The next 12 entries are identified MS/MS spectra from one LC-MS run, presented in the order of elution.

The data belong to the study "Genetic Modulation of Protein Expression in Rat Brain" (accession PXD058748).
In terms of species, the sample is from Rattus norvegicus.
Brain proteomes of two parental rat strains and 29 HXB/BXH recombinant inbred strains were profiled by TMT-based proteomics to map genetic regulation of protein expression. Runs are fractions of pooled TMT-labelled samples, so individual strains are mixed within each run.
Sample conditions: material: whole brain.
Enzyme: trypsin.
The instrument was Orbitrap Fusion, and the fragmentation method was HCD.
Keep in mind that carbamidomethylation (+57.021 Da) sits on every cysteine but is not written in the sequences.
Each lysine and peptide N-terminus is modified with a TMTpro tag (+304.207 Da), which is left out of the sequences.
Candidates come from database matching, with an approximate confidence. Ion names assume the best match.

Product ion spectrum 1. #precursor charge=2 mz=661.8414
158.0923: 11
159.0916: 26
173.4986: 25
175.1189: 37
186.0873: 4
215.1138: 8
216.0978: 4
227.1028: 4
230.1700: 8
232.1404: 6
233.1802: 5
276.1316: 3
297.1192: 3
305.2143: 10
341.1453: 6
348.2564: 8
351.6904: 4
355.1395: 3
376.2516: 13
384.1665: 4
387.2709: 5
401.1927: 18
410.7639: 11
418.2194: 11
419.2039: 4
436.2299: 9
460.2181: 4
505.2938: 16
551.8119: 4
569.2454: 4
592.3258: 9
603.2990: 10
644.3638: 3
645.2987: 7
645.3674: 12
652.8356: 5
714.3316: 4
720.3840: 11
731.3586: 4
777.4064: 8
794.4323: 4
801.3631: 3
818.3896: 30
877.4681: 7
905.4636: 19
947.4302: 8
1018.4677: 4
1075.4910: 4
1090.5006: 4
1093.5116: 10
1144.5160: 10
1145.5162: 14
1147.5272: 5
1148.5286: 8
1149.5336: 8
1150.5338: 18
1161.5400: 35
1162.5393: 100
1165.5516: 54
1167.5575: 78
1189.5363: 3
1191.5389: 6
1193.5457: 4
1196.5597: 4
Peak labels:
y1 +R: 175.1189
y2 +G: 232.1404
y3 +W: 418.2194
y5 +GQ: 603.2990
y6 +Q: 731.3586
y7 +S: 818.3896
y8 +E: 947.4302
b1 +A: 376.2516
b2 +E: 505.2938
b3 +S: 592.3258
b4 +Q: 720.3840
b5 +G: 777.4064
b6 +Q: 905.4636
y1-NH3: 158.0923
y2-NH3: 215.1138
y3-NH3: 401.1927
y6-NH3: 714.3316
y7-NH3: 801.3631
a1: 348.2564
a6: 877.4681
precursor-H2O^2: 652.8356
imm. W: 159.0916
tag ion: 305.2143
Proposed sequence: AESQGQWGR
Confidence: 0.99

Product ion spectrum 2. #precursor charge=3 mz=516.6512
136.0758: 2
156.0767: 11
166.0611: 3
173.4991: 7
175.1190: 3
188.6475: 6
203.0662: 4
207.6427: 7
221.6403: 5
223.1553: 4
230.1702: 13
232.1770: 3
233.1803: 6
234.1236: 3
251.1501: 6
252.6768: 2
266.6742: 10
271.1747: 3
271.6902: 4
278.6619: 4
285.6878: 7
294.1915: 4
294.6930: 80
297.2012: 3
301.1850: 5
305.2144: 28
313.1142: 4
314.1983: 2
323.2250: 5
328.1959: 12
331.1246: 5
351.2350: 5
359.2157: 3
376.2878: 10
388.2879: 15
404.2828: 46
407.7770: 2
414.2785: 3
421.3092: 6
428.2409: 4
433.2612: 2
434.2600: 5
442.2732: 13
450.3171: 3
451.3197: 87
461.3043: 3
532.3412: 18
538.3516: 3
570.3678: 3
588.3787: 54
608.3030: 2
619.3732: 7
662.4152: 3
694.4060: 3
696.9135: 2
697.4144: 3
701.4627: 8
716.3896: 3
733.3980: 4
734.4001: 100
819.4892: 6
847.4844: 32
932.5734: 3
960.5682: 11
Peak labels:
y1 +K: 451.3197
y2 +H: 588.3787
y2^2: 294.6930
y3 +L: 701.4627
y3^2: 351.2350
y4^2 +L: 407.7770
b1 +V: 404.2828
b2 +Q: 532.3412
b3 +S: 619.3732
b4 +D: 734.4001
b5 +L: 847.4844
b6 +L: 960.5682
y2-H2O: 570.3678
b4-H2O: 716.3896
a1: 376.2878
a5: 819.4892
a6: 932.5734
int(SD): 203.0662
int(LH-CO): 223.1553
int(LH): 251.1501
int(QSD-H2O): 313.1142
int(QSD): 331.1246
tag ion: 305.2144
Proposed sequence: VQSDLLHK
Confidence: 0.99

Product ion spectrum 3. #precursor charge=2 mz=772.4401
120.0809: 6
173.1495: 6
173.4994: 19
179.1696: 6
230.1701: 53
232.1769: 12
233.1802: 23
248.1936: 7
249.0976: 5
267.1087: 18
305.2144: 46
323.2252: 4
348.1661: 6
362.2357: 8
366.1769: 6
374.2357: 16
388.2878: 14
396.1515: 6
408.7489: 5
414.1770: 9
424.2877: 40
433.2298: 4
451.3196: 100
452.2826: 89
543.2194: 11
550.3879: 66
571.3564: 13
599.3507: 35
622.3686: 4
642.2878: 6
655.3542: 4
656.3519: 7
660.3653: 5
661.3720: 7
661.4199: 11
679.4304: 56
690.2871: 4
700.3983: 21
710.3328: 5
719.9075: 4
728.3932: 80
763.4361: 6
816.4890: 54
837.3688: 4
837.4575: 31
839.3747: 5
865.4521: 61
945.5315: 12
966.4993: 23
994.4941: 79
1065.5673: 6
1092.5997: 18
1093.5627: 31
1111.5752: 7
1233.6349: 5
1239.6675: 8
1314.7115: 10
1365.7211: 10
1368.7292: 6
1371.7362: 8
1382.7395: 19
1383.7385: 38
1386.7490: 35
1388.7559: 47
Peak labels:
y1 +K: 451.3196
y2 +V: 550.3879
y3 +E: 679.4304
y4 +H: 816.4890
y4^2: 408.7489
y5 +E: 945.5315
y6 +F: 1092.5997
b1 +F: 452.2826
b2 +F: 599.3507
b3 +E: 728.3932
b4 +H: 865.4521
b4^2: 433.2298
b5 +E: 994.4941
b6 +V: 1093.5627
y3-H2O: 661.4199
a1: 424.2877
a2: 571.3564
a3: 700.3983
a4: 837.4575
a5: 966.4993
a6: 1065.5673
precursor-H2O^2: 763.4361
int(EH-H2O): 249.0976
int(EH): 267.1087
int(HEV-H2O): 348.1661
int(HEV): 366.1769
int(EHE): 396.1515
int(FEH): 414.1770
int(FEHE): 543.2194
imm. F: 120.0809
tag ion: 305.2144
Proposed sequence: FFEHEVK
Confidence: 0.99

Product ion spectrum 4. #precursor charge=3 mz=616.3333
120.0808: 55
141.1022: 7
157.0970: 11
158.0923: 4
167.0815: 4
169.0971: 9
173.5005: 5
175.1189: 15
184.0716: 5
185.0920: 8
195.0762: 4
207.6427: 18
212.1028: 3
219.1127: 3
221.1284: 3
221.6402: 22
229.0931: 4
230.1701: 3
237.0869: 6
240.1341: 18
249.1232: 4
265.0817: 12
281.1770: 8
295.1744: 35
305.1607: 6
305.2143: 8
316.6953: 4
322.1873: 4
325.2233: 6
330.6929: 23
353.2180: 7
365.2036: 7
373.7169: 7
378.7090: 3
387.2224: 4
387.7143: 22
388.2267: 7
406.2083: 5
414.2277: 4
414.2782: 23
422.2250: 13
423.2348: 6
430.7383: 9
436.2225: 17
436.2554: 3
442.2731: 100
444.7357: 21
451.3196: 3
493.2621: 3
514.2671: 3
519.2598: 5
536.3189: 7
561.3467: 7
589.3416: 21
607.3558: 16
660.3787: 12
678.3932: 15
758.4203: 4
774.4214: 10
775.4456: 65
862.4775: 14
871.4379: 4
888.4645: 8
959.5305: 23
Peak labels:
y1 +R: 175.1189
y2 +F: 322.1873
y3 +T: 423.2348
y4 +L: 536.3189
y5 +A: 607.3558
y6 +A: 678.3932
y7 +P: 775.4456
y7^2: 388.2267
y8 +S: 862.4775
y9 +P: 959.5305
b1 +H: 442.2731
b1^2: 221.6402
b2 +F: 589.3416
b2^2: 295.1744
b3 +A: 660.3787
b3^2: 330.6929
b4 +N: 774.4214
b4^2: 387.7143
b5 +N: 888.4645
b5^2: 444.7357
b6^2 +P: 493.2621
y1-NH3: 158.0923
y2-NH3: 305.1607
y3-NH3: 406.2083
y7-NH3: 758.4203
b4-H2O^2: 378.7090
b5-NH3: 871.4379
b5-NH3^2: 436.2225
a1: 414.2782
a2: 561.3467
int(PA-CO): 141.1022
int(PS-CO): 157.0970
int(PS-H2O): 167.0815
int(PA): 169.0971
int(PS): 185.0920
int(NP): 212.1028
int(FA): 219.1127
int(TF-CO): 221.1284
int(NN): 229.0931
int(PAA): 240.1341
int(TF): 249.1232
int(PAAL): 353.2180
imm. F: 120.0808
tag ion: 305.2143
Proposed sequence: HFANNPSPAALTFR
Confidence: 0.99

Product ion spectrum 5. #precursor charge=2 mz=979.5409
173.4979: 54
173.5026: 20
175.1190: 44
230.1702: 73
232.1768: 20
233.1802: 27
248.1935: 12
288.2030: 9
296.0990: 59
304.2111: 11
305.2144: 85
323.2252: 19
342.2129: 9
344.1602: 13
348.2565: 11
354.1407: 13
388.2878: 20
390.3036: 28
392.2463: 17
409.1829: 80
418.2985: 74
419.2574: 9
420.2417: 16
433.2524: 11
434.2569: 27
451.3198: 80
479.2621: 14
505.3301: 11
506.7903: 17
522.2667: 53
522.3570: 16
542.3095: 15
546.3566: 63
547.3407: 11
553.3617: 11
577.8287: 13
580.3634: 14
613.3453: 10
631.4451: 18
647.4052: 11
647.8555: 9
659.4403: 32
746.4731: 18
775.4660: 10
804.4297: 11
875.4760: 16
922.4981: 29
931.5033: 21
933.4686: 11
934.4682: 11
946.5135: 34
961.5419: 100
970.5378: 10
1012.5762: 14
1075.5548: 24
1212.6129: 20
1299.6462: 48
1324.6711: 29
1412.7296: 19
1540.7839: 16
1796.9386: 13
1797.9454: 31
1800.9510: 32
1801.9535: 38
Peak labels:
y1 +R: 175.1190
y2 +L: 288.2030
y8: 875.4760
y9 +A: 946.5135
y10 +E: 1075.5548
y11 +H: 1212.6129
y12 +S: 1299.6462
y13 +I: 1412.7296
y14 +Q: 1540.7839
b1 +L: 418.2985
b2 +Q: 546.3566
b3 +I: 659.4403
b4 +S: 746.4731
b6 +HE: 1012.5762
b7^2 +A: 542.3095
b8^2 +A: 577.8287
b9^2 +A: 613.3453
y3-NH3: 342.2129
a1: 390.3036
a3: 631.4451
precursor-H2O^2: 970.5378
int(SHE): 354.1407
int(HEAA): 409.1829
tag ion: 305.2144
Proposed sequence: LQISHEAAACITALR
Confidence: 0.99

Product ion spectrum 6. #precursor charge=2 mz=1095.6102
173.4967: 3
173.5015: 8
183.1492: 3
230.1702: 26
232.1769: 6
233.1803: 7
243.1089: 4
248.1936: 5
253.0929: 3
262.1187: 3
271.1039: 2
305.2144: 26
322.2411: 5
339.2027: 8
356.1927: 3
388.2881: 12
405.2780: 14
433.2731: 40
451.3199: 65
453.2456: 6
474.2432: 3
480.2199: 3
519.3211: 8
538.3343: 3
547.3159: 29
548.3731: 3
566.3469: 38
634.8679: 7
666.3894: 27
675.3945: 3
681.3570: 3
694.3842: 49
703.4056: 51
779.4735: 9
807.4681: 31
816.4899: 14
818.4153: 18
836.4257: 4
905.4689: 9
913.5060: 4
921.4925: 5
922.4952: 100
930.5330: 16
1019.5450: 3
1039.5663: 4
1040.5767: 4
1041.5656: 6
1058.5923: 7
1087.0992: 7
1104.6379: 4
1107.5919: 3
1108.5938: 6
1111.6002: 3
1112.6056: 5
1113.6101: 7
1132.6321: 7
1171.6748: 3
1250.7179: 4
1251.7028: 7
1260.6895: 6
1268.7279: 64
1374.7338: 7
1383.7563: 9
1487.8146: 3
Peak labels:
y1 +K: 451.3199
y2 +D: 566.3469
y3 +H: 703.4056
y4 +L: 816.4899
y5 +N: 930.5330
y6 +Q: 1058.5923
y7 +L: 1171.6748
y8 +P: 1268.7279
y8^2: 634.8679
y9 +D: 1383.7563
b1 +Q: 433.2731
b2 +N: 547.3159
b3 +F: 694.3842
b4 +I: 807.4681
b5 +D: 922.4952
b6 +P: 1019.5450
b7 +L: 1132.6321
b8 +Q: 1260.6895
b9 +N: 1374.7338
b10 +L: 1487.8146
y5-NH3: 913.5060
y6-H2O: 1040.5767
y6-NH3: 1041.5656
y8-H2O: 1250.7179
y8-NH3: 1251.7028
b5-NH3: 905.4689
a1: 405.2780
a2: 519.3211
a3: 666.3894
a4: 779.4735
a7: 1104.6379
precursor-NH3^2: 1087.0992
int(QN): 243.1089
int(HD): 253.0929
int(NF): 262.1187
int(PLQ): 339.2027
int(LQN): 356.1927
int(PLQN): 453.2456
int(NLHD): 480.2199
tag ion: 305.2144
Proposed sequence: QNFIDPLQNLHDK
Confidence: 0.99

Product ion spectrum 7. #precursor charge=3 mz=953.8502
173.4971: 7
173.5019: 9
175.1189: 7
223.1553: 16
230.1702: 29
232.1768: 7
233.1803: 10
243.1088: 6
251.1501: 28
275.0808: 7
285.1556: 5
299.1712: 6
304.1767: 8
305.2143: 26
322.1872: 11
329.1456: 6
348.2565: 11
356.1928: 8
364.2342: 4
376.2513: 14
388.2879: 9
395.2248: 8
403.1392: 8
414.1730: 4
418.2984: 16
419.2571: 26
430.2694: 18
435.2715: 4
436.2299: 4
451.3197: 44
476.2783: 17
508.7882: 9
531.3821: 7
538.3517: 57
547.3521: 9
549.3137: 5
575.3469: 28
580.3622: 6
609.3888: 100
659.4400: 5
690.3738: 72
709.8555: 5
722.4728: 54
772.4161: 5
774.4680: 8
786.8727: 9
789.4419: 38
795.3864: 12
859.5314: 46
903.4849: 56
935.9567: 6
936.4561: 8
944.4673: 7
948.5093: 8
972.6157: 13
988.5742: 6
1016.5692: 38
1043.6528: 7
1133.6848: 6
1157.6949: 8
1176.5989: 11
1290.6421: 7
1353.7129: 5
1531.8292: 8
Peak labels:
y1 +K: 451.3197
y2 +S: 538.3517
y3 +A: 609.3888
y4 +L: 722.4728
y5 +H: 859.5314
y5^2: 430.2694
y6 +L: 972.6157
y7 +A: 1043.6528
y8 +N: 1157.6949
b1 +N: 419.2571
b2 +G: 476.2783
b3 +V: 575.3469
b4 +D: 690.3738
b5 +V: 789.4419
b6 +N: 903.4849
b7 +I: 1016.5692
b8 +C: 1176.5989
b9 +N: 1290.6421
b5-NH3: 772.4161
a3: 547.3521
a7: 988.5742
int(LH-CO): 223.1553
int(NQ): 243.1088
int(LH): 251.1501
int(CN): 275.0808
int(NGL): 285.1556
int(LNA): 299.1712
int(ALH): 322.1872
int(DVN): 329.1456
int(GLNA): 356.1928
int(LHL): 364.2342
int(CNQ): 403.1392
int(NQNG): 414.1730
int(ALHL): 435.2715
int(NALH): 436.2299
tag ion: 305.2143
Proposed sequence: NGVDVNICNQNGLNALHLASK
Confidence: 0.99

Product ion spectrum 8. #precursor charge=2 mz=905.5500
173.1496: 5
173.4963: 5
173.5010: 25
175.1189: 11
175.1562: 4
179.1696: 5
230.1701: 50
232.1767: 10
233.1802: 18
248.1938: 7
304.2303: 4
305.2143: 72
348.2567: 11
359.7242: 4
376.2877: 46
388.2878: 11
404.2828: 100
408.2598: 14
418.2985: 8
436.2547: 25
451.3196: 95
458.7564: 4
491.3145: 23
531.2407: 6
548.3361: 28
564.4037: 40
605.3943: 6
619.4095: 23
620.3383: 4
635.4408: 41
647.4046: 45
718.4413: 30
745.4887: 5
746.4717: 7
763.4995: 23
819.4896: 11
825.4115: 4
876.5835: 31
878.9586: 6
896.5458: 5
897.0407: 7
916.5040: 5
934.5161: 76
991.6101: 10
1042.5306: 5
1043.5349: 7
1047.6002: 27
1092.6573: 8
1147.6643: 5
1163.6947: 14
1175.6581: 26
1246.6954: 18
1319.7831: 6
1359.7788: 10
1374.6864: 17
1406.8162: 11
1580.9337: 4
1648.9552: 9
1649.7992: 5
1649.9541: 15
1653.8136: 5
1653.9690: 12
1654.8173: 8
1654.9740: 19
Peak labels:
y1 +K: 451.3196
y2 +L: 564.4037
y3 +A: 635.4408
y4 +Q: 763.4995
y5 +I: 876.5835
y6 +D: 991.6101
y7 +T: 1092.6573
y8 +A: 1163.6947
y10 +GV: 1319.7831
y11 +S: 1406.8162
b1 +V: 404.2828
b2 +S: 491.3145
b3 +G: 548.3361
b4 +V: 647.4046
b5 +A: 718.4413
b6 +T: 819.4896
b7 +D: 934.5161
b8 +I: 1047.6002
b9 +Q: 1175.6581
b10 +A: 1246.6954
b11 +L: 1359.7788
y4-H2O: 745.4887
y4-NH3: 746.4717
b7-H2O: 916.5040
a1: 376.2877
a4: 619.4095
a9: 1147.6643
precursor-H2O^2: 896.5458
precursor-NH3^2: 897.0407
tag ion: 305.2143
Proposed sequence: VSGVATDIQALK
Confidence: 0.99

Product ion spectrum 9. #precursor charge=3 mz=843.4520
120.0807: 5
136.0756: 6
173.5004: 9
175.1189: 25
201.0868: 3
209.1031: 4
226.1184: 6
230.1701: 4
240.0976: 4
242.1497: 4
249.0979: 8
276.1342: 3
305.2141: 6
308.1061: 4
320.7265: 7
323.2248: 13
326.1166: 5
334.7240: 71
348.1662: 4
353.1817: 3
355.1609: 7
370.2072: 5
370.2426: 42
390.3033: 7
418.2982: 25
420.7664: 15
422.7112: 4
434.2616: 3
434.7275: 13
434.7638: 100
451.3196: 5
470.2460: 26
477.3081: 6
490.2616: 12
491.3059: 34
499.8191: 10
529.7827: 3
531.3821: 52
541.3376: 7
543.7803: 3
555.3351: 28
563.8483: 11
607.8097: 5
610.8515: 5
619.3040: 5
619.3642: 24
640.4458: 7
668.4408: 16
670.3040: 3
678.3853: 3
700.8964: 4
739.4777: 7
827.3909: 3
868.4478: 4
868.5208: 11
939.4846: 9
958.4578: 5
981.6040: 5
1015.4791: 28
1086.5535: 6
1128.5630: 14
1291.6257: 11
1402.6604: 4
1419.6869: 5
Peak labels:
y1 +R: 175.1189
y4 +SLD: 490.2616
y5 +E: 619.3040
y7^2 +PQ: 422.7112
y8 +N: 958.4578
y9 +G: 1015.4791
y10 +L: 1128.5630
y11 +Y: 1291.6257
y12 +Q: 1419.6869
b1 +I: 418.2982
b2 +L: 531.3821
b3 +H: 668.4408
b3^2: 334.7240
b4 +A: 739.4777
b4^2: 370.2426
b5 +E: 868.5208
b5^2: 434.7638
b6 +L: 981.6040
b6^2: 491.3059
b7^2 +Q: 555.3351
b8^2 +Q: 619.3642
b9^2 +Y: 700.8964
y7-NH3: 827.3909
y12-NH3: 1402.6604
b8-NH3^2: 610.8515
a1: 390.3033
a3: 640.4458
int(AE): 201.0868
int(HA): 209.1031
int(PQ): 226.1184
int(LQ): 242.1497
int(PQE): 355.1609
int(LQQ): 370.2072
int(PQESLD): 670.3040
imm. Y: 136.0756
tag ion: 305.2141
Proposed sequence: ILHAELQQYLGNPQESLDR
Confidence: 0.99

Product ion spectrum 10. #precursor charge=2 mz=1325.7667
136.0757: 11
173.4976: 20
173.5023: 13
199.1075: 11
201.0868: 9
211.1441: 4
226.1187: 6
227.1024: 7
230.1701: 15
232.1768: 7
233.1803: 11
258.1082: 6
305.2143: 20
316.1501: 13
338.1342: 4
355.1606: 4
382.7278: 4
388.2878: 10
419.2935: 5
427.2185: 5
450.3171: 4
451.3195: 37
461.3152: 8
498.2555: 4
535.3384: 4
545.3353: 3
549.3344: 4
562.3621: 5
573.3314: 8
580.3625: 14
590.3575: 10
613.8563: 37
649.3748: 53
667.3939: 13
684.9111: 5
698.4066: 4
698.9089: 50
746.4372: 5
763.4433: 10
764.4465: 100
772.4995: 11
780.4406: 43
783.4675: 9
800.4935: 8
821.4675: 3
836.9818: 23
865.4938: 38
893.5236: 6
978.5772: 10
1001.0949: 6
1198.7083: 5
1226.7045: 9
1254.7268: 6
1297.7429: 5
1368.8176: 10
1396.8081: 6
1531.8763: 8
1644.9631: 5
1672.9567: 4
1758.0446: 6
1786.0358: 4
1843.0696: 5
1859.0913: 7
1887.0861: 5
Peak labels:
y1 +K: 451.3195
y2 +E: 580.3625
y3 +S: 667.3939
y4 +P: 764.4465
y5 +T: 865.4938
y6 +I: 978.5772
y8 +YL: 1254.7268
b1 +R: 461.3152
b2 +E: 590.3575
b4 +PL: 800.4935
b8: 1226.7045
b9 +A: 1297.7429
b9^2: 649.3748
b10 +V: 1396.8081
b10^2: 698.9089
b11^2 +Y: 780.4406
b12 +L: 1672.9567
b12^2: 836.9818
b13 +I: 1786.0358
b13^2: 893.5236
b14 +T: 1887.0861
y4-H2O: 746.4372
b2-NH3: 573.3314
b4-NH3: 783.4675
a2: 562.3621
a4: 772.4995
a8: 1198.7083
a10: 1368.8176
a12: 1644.9631
a13: 1758.0446
a14: 1859.0913
int(TP): 199.1075
int(EA): 201.0868
int(PL): 211.1441
int(EP): 227.1024
int(PSLE): 427.2185
int(PSLEA): 498.2555
imm. Y: 136.0757
tag ion: 305.2143
Proposed sequence: REPLPSLEAVYLITPSEK
Confidence: 0.99

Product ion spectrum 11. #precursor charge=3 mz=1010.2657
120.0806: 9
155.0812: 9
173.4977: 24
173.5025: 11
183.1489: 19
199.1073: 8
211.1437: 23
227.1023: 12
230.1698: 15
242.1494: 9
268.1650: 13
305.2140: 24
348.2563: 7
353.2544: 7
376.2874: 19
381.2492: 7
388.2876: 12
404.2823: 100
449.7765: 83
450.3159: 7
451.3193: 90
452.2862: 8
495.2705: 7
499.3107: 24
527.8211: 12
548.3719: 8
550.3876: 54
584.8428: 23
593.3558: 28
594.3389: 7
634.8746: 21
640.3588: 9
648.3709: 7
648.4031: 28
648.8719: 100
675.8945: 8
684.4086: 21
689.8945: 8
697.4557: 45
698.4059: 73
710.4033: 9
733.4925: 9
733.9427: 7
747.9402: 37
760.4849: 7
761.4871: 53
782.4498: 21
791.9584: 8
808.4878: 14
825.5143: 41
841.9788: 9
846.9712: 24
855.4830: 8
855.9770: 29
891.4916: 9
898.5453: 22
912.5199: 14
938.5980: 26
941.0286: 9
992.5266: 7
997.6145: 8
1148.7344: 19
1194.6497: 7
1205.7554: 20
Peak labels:
y1 +K: 451.3193
y2 +V: 550.3876
y3 +F: 697.4557
y4 +Q: 825.5143
y5 +I: 938.5980
y7 +PI: 1148.7344
y8 +G: 1205.7554
b1 +V: 404.2823
b3 +PF: 648.4031
b4 +I: 761.4871
b5 +H: 898.5453
b5^2: 449.7765
b6 +V: 997.6145
b6^2: 499.3107
b7^2 +G: 527.8211
b8^2 +N: 584.8428
b9^2 +Q: 648.8719
b10^2 +V: 698.4059
b11^2 +V: 747.9402
b13^2 +SE: 855.9770
b14^2 +L: 912.5199
b15^2 +G: 941.0286
y4-NH3: 808.4878
b9-NH3^2: 640.3588
b10-NH3^2: 689.8945
b12-H2O^2: 782.4498
b13-H2O^2: 846.9712
a1: 376.2874
a4: 733.4925
int(GP): 155.0812
int(PI-CO): 183.1489
int(PI): 211.1437
int(IQ): 242.1494
int(LGP): 268.1650
int(LGPI): 381.2492
int(PIIQ): 452.2862
int(PFIH): 495.2705
int(PFIHV): 594.3389
imm. F: 120.0806
tag ion: 305.2140
Proposed sequence: VPFIHVGNQVVSELGPIIQFVK
Confidence: 0.99

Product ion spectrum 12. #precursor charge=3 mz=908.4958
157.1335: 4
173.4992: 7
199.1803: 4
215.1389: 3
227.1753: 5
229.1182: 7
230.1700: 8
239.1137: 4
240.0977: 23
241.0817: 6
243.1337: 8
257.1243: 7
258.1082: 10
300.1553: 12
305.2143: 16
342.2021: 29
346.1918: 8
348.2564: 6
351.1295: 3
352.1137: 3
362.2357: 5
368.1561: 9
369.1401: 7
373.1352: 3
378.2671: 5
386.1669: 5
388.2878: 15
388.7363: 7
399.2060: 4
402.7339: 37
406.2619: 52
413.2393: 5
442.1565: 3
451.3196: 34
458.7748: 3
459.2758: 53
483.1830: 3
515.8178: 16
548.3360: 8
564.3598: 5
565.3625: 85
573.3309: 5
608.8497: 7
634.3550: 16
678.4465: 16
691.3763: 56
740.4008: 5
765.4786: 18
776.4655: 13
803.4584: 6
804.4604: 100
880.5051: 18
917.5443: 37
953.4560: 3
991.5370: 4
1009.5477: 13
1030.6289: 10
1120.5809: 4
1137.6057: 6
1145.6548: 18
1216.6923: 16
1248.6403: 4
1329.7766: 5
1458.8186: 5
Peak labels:
y1 +K: 451.3196
y2 +N: 565.3625
y3 +I: 678.4465
y4 +S: 765.4786
y5 +D: 880.5051
y6 +E: 1009.5477
y7 +Q: 1137.6057
b1 +T: 406.2619
b3 +PM: 634.3550
b4 +G: 691.3763
b5 +I: 804.4604
b6 +I: 917.5443
b7 +L: 1030.6289
b8 +D: 1145.6548
b9 +A: 1216.6923
b10 +L: 1329.7766
b11 +E: 1458.8186
y2-NH3: 548.3360
y6-H2O: 991.5370
y7-NH3: 1120.5809
y8-NH3: 1248.6403
a1: 378.2671
a5: 776.4655
int(II-CO): 199.1803
int(LE-CO): 215.1389
int(II): 227.1753
int(LD): 229.1182
int(EQ-H2O): 240.0977
int(LE): 243.1337
int(QQ): 257.1243
int(EQ): 258.1082
int(LDA): 300.1553
int(ILD): 342.2021
int(EQQ-H2O): 368.1561
int(QED): 373.1352
int(EQQ): 386.1669
int(PMGI): 399.2060
int(ILDA): 413.2393
tag ion: 305.2143
Proposed sequence: TPMGIILDALEQQEDSINK
Confidence: 0.99